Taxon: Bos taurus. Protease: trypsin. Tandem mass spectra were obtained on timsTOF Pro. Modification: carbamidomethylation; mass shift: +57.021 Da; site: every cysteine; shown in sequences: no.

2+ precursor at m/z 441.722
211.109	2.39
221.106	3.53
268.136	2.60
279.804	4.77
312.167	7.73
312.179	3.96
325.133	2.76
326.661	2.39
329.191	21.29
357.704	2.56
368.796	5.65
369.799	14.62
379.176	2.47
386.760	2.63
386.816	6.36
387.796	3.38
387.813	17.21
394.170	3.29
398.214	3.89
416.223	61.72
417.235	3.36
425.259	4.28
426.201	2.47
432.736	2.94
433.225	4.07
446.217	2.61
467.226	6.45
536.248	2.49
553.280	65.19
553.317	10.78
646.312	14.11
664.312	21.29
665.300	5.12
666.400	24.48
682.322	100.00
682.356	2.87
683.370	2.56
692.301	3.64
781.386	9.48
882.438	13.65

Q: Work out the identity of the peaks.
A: [(329.191, "y_3"), (416.223, "y_4"), (553.280, "y_5"), (467.226, "b_3"), (312.167, "y_3-NH3"), (398.214, "y_4-H2O"), (268.136, "y_5-H2O++"), (536.248, "b_4-H2O"), (882.438, "parent"), (379.176, "internal-HSGP")]

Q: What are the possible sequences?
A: (ac)-MRHSGPR (0.95)

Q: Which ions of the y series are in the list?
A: y3, y4 and y5.